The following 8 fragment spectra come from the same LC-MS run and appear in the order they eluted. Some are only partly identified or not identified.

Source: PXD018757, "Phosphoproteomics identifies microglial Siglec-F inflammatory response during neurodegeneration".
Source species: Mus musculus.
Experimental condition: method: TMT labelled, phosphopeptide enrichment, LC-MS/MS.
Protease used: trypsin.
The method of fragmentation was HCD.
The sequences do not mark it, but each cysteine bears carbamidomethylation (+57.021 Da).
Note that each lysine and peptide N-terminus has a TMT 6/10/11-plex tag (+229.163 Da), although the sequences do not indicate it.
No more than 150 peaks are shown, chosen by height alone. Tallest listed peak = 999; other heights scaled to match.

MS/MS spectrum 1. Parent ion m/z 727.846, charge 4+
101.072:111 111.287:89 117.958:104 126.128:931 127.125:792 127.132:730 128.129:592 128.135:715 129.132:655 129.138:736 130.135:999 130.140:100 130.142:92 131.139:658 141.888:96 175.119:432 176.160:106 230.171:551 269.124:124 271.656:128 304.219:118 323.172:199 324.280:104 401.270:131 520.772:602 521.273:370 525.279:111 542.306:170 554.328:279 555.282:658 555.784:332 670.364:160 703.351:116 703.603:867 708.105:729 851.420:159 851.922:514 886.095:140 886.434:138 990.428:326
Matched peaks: Q immonium 101.072 | reporter 126.128 | reporter 127.125 | reporter 127.132 | reporter 128.129 | reporter 128.135 | reporter 129.132 | reporter 129.138 | reporter 130.135 | reporter 130.140 | reporter 130.142 | reporter 131.139 | y1+ 175.119 | whole tag 230.171 | int PNG 269.124 | y5++ 271.656 | b8++ 520.772 | b8++ M+1 521.273 | y5-NH3+ 525.279 | y5+ 542.306 | b3-NH3+ 554.328 | b9-H3PO4++ 555.282 | b9-H3PO4++ M+1 555.784 | y7+ 670.364 | p-H3PO4++++ 703.351 | y14++ 851.420 | y9+ 990.428
Hits: {"GRQPGAEDS(ph)PAKADCCGAPNGVR": "probable"}
Modifications: phosphorylation on S9
Calculated monoisotopic mass: 2907.3523 Da
Bonds covered: 6 of 22
Species: Mus musculus

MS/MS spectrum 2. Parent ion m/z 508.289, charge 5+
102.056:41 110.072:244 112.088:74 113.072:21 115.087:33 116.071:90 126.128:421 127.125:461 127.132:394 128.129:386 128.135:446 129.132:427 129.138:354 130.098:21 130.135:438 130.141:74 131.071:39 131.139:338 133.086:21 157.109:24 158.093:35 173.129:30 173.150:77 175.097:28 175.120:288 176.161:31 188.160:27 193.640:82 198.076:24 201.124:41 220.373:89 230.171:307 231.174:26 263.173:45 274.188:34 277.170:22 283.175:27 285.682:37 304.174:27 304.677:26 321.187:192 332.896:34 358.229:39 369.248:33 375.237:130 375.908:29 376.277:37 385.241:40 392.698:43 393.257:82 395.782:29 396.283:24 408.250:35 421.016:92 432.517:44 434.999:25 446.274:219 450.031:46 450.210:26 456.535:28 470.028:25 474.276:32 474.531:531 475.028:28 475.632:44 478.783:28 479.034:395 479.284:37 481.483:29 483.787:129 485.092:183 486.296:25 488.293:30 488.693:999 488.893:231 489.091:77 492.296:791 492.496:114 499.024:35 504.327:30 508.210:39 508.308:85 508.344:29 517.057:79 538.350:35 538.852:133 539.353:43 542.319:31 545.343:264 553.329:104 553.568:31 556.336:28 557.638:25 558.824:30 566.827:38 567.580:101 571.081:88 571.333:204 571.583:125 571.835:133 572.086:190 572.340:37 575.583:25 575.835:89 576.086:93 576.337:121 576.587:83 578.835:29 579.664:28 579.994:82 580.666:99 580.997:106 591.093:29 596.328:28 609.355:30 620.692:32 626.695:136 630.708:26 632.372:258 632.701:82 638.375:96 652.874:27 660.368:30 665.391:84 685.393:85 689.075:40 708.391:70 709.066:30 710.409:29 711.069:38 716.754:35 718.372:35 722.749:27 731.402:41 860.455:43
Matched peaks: E immonium 102.056 | R-NH3 immonium 112.088 | reporter 126.128 | reporter 127.125 | reporter 127.132 | reporter 128.129 | reporter 128.135 | reporter 129.132 | reporter 129.138 | reporter 130.135 | reporter 130.141 | reporter 131.139 | y1-H2O+ 157.109 | y1-NH3+ 158.093 | y1+ 175.120 | b1++ 193.640 | whole tag 230.171 | whole tag M+1 231.174 | y2+ 274.188 | b3-NH3++ 277.170 | b3++ 285.682 | y3+ 375.237 | b6+++ 385.241 | y4+ 446.274 | p-H3PO4^5 488.693 | p-H3PO4^5 M+1 488.893 | p-H3PO4^5 M+2 489.091 | b5-NH3++ 504.327 | y5+ 545.343 | b3-NH3+ 553.329 | y9++ 609.355 | b10+++ 626.695 | y6+ 660.368 | y11-H3PO4++ 708.391 | y7+ 731.402 | y8+ 860.455
Hits: {"RPSPKES(ph)KEADVATVR": "uncertain", "RPS(ph)PKESKEADVATVR": "uncertain"}
The fragments leave the site open.
Species: Mus musculus

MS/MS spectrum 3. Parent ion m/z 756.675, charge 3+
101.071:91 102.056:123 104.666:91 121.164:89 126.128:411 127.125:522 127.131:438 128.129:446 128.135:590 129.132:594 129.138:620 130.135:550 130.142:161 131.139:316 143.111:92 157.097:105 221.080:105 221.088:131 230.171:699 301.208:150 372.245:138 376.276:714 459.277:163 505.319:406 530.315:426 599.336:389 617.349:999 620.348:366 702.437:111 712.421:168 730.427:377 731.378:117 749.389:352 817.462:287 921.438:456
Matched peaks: E immonium 102.056 | reporter 126.128 | reporter 127.125 | reporter 127.131 | reporter 128.129 | reporter 128.135 | reporter 129.132 | reporter 129.138 | reporter 130.135 | reporter 130.142 | reporter 131.139 | whole tag 230.171 | b1+ 301.208 | b2+ 372.245 | y1+ 376.276 | b3+ 459.277 | y2+ 505.319 | b4+ 530.315 | b5-H2O+ 599.336 | b5+ 617.349 | y3+ 620.348 | a6+ 702.437 | b6-H2O+ 712.421 | b6+ 730.427 | y4-H2O+ 731.378 | y4+ 749.389 | b7+ 817.462 | y6+ 921.438
Hits: {"AASASISS(ph)M(ox)SEGDEDEK": "uncertain", "AASASISSM(ox)S(ph)EGDEDEK": "uncertain"}
The fragments leave the site open.
Species: Mus musculus

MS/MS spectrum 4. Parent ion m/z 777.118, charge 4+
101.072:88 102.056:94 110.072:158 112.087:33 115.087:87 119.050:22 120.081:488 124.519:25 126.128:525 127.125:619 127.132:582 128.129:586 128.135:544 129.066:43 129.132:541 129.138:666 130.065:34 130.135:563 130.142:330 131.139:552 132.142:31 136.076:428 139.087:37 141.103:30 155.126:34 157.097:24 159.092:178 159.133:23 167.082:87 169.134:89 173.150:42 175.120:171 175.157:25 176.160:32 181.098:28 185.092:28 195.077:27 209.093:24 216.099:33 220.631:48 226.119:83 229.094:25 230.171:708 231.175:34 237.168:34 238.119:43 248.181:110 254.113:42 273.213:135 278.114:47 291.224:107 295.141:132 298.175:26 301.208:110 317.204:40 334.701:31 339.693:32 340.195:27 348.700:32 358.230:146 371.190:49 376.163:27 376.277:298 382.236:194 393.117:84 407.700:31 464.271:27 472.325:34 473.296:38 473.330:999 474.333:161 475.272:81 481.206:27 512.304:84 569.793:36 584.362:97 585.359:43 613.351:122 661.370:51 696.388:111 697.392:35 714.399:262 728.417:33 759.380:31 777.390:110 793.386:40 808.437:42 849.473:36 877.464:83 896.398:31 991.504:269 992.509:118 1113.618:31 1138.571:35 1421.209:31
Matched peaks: Q immonium 101.072 | E immonium 102.056 | F immonium 120.081 | reporter 126.128 | reporter 127.125 | reporter 127.132 | reporter 128.129 | reporter 128.135 | reporter 129.132 | reporter 129.138 | reporter 130.135 | reporter 130.142 | reporter 131.139 | reporter M+1 132.142 | Y immonium 136.076 | int PS-CO 157.097 | int PS-H2O 167.082 | int PS 185.092 | int TN 216.099 | int PQ 226.119 | int NN 229.094 | whole tag 230.171 | whole tag M+1 231.175 | y2++ 237.168 | a1+ 273.213 | int YN 278.114 | b1+ 301.208 | b2+ 358.230 | y1+ 376.277 | int PQS(ph) 393.117 | y2+ 473.330 | y2+ M+1 474.333 | b4+ 512.304 | y3-NH3+ 584.362 | a5+ 585.359 | b5+ 613.351 | b6-H2O+ 696.388 | b6-H2O+ M+1 697.392 | b6+ 714.399 | a7+ 849.473 | b7+ 877.464 | b8+ 991.504 | b8+ M+1 992.509 | b9+ 1138.571
Hits: {"AGPGTTYNFPQS(ph)PSANEM(ox)TNNQPK": "favoured", "AGPGTTYNFPQSPSANEM(ox)T(ph)NNQPK": "outside chance", "AGPGTTYNFPQSPS(ph)ANEM(ox)TNNQPK": "outside chance"}
The fragments leave the site open.
Species: Mus musculus

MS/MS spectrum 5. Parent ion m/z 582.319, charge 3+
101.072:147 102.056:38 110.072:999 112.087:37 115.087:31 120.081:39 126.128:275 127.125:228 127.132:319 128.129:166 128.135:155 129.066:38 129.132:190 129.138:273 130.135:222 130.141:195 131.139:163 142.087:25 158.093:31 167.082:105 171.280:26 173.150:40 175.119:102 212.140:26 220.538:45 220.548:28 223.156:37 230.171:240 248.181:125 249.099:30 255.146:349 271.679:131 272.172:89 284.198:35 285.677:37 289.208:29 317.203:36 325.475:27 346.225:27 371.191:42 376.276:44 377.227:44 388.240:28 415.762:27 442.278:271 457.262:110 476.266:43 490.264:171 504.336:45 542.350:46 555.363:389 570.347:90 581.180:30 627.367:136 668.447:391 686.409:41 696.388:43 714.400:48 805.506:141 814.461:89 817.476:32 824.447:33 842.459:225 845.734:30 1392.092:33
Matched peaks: Q immonium 101.072 | H immonium 110.072 | R-NH3 immonium 112.087 | reporter 126.128 | reporter 127.125 | reporter 127.132 | reporter 128.129 | reporter 128.135 | reporter 129.132 | reporter 129.138 | reporter 130.135 | reporter 130.141 | reporter 131.139 | y1-NH3+ 158.093 | y1+ 175.119 | whole tag 230.171 | y2-NH3+ 255.146 | y2+ 272.172 | int LLG 284.198 | a1+ 289.208 | b1+ 317.203 | b2+ 388.240 | y4+ 442.278 | b3-H3PO4+ 457.262 | b8-H3PO4++ 490.264 | y5+ 555.363 | b4-H3PO4+ 570.347 | b5-H3PO4+ 627.367 | y6+ 668.447 | b6-H3PO4+ 714.400 | y7+ 805.506 | b7-H3PO4+ 842.459
Hits: {"SAS(ph)LGSQHLLGLPR": "secure"}
Modifications: phosphorylation on S3
Calculated monoisotopic mass: 1743.9236 Da
Bonds covered: 8 of 13
Species: Mus musculus

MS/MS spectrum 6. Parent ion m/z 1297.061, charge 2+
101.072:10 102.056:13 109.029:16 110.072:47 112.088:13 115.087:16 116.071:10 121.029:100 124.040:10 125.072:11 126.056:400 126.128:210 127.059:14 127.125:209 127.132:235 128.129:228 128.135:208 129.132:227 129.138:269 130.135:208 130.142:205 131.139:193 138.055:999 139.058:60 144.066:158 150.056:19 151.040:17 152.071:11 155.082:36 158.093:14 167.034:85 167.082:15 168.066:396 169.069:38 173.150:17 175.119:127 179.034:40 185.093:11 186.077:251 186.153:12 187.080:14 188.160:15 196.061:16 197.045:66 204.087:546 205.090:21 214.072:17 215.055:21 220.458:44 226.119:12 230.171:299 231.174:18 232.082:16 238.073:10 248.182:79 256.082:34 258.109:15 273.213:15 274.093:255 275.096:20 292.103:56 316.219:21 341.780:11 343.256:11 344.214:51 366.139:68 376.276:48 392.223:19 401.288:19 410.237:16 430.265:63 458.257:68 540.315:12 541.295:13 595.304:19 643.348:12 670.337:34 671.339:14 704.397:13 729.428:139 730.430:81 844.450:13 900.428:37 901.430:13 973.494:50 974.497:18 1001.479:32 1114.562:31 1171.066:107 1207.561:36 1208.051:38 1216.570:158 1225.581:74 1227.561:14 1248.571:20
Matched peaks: Q immonium 101.072 | E immonium 102.056 | R-NH3 immonium 112.088 | reporter 126.128 | reporter 127.125 | reporter 127.132 | reporter 128.129 | reporter 128.135 | reporter 129.132 | reporter 129.138 | reporter 130.135 | reporter 130.142 | reporter 131.139 | y1-NH3+ 158.093 | y1+ 175.119 | whole tag 230.171 | whole tag M+1 231.174 | a1+ 316.219 | b1+ 344.214 | y3+ 401.288 | a2+ 430.265 | b2+ 458.257 | b3-CH4SO+ 541.295 | b4-CH4SO+ 670.337 | b4-CH4SO+ M+1 671.339 | y6+ 729.428 | y6+ M+1 730.430 | y7+ 844.450 | y8+ 973.494 | y8+ M+1 974.497
Hits: {"NNM(ox)ET(ph)ETLCSDEDAQELLR": "outside chance", "NNM(ox)ETETLCS(ph)DEDAQELLR": "outside chance", "NNM(ox)ETET(ph)LCSDEDAQELLR": "outside chance"}
The fragments leave the site open.
Species: Mus musculus

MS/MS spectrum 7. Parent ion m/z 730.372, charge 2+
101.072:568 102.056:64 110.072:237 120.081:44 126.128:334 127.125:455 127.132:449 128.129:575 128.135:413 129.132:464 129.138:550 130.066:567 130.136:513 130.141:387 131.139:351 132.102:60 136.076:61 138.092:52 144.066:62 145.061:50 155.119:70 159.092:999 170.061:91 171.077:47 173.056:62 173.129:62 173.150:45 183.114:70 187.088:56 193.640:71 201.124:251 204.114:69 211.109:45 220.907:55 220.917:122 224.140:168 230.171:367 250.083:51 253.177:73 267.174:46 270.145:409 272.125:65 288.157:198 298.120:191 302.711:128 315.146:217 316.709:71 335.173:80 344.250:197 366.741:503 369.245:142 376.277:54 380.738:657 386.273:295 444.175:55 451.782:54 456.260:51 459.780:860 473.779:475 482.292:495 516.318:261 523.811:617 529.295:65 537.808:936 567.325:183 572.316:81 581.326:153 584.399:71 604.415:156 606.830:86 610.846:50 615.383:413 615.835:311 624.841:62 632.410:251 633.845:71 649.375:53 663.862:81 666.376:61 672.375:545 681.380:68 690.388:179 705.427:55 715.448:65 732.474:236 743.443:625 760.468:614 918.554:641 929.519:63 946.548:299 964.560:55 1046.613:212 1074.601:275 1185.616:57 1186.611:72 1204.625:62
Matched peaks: Q immonium 101.072 | F immonium 120.081 | reporter 126.128 | reporter 127.125 | reporter 127.132 | reporter 128.129 | reporter 128.135 | reporter 129.132 | reporter 129.138 | reporter 130.136 | reporter 130.141 | reporter 131.139 | y1+ 132.102 | W immonium 159.092 | y2-H3PO4+ 201.124 | whole tag 230.171 | y3-H3PO4+ 288.157 | int QW 315.146 | b4++ 380.738 | b1+ 386.273 | b5++ 473.779 | b2-NH3+ 516.318 | b6-NH3++ 529.295 | b6++ 537.808 | b7-H2O++ 572.316 | b7++ 581.326 | a3+ 604.415 | b3-NH3+ 615.383 | b8-H3PO4++ 615.835 | b3+ 632.410 | p-H3PO4++ 681.380 | a4+ 732.474 | b4-NH3+ 743.443 | b4+ 760.468 | a5+ 918.554 | b5-NH3+ 929.519 | b5+ 946.548 | a6+ 1046.613 | b6+ 1074.601
Hits: {"RFVQWQSS(ph)I": "probable", "RFVQWQS(ph)SI": "outside chance"}
The fragments leave the site open.
Modifications: phosphorylation on S8
Calculated monoisotopic mass: 1458.7224 Da
Bonds covered: 7 of 8
Species: Mus musculus

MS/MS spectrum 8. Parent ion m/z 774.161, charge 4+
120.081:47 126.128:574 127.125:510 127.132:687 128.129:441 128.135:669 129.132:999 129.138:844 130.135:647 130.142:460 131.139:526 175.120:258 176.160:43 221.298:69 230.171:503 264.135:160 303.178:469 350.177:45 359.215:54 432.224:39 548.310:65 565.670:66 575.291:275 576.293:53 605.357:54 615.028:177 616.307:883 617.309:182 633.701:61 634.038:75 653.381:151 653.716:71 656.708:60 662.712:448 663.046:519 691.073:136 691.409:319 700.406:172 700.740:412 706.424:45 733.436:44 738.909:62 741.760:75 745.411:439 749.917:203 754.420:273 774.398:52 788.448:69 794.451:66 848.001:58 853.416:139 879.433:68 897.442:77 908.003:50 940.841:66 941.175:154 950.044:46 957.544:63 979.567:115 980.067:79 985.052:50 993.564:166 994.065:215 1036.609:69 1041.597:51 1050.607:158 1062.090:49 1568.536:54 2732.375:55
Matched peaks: F immonium 120.081 | reporter 126.128 | reporter 127.125 | reporter 127.132 | reporter 128.129 | reporter 128.135 | reporter 129.132 | reporter 129.138 | reporter 130.135 | reporter 130.142 | reporter 131.139 | y1+ 175.120 | whole tag 230.171 | y2+ 303.178 | y6-H3PO4++ 350.177 | b1+ 359.215 | y3+ 432.224 | b5++ 548.310 | b8+++ 565.670 | b3+ 575.291 | b3+ M+1 576.293 | y5+ 616.307 | y5+ M+1 617.309 | b10+++ 633.701 | b10+++ M+1 634.038 | b11+++ 662.712 | b11+++ M+1 663.046 | b12+++ 700.406 | b12+++ M+1 700.740 | b8++ 848.001 | y8-H3PO4+ 897.442 | b10++ 950.044 | b11-NH3++ 985.052 | b11++ 993.564 | b11++ M+1 994.065 | b12-NH3++ 1041.597
Hits: {"ETDKYIKEFGSLPTT(ph)PSEQR": "probable"}
Modifications: phosphorylation on T15
Calculated monoisotopic mass: 3092.6040 Da
Bonds covered: 11 of 19
Species: Mus musculus